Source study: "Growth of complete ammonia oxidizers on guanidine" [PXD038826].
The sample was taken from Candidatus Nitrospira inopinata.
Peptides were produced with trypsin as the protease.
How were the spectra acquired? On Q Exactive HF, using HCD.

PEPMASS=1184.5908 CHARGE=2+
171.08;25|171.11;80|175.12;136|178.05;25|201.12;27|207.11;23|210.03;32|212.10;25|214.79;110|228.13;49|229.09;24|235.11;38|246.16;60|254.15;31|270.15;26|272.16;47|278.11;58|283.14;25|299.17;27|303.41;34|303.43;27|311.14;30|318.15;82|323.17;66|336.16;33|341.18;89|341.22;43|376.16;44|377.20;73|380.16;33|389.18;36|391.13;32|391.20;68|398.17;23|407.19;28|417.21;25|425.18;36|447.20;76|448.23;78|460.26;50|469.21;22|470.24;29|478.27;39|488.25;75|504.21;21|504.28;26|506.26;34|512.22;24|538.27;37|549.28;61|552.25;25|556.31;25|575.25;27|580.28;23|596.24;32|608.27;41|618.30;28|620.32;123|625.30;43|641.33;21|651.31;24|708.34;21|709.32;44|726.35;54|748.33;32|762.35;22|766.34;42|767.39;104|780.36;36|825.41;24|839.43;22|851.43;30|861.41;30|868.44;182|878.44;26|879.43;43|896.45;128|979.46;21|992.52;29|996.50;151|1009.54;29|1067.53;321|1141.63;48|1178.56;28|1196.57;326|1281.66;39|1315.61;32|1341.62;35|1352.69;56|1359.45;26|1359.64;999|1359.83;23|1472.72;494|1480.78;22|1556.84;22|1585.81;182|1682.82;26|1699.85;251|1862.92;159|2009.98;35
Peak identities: y1 = 175.12, y2 = 246.16, y3 = 377.20, y4 = 448.23, y5 = 549.28, y6 = 620.32, y7 = 767.39, y8 = 868.44, y9 = 996.50, y10 = 1067.53, y11 = 1196.57, y12 = 1359.64, y13 = 1472.72, y14 = 1585.81, y15 = 1699.85, y16 = 1862.92, y17 = 2009.98, b2 = 171.11, b3 = 272.16, b5 = 506.26, b8 = 896.45, b9 = 1009.54, y9-NH3 = 979.46, y11-H2O = 1178.56, y12-H2O = 1341.62, y15-NH3 = 1682.82, b3-H2O = 254.15, b4-H2O = 341.18, b5-H2O = 488.25, b6-H2O = 651.31, b7-NH3 = 766.34, b8-H2O = 878.44, b8-NH3 = 879.43, b9-NH3 = 992.52, a5 = 478.27, int VT = 201.12, int SF-CO = 207.11, int NL = 228.13, int SF = 235.11, int YN = 278.11, int FY-CO = 283.14, int FY = 311.14, int TSF-H2O = 318.15, int TSF = 336.16, int NLI = 341.22, int SFY-H2O = 380.16, int YNL = 391.20, int SFY = 398.17, int FYN = 425.18, int YNLI = 504.28, int SFYN = 512.22, int FYNL = 538.27
Suggested sequence: AVTSFYNLIYEAQTFATAMAR
P(correct): 0.99
Chemical formula: C108H162N26O32S
Calculated mass: 2367.1569 Da
Precursor mass error: +4.3 ppm
Explained intensity: 76%
Protein's organism: Candidatus Nitrospira
Residues the ladder does not order: A1-V2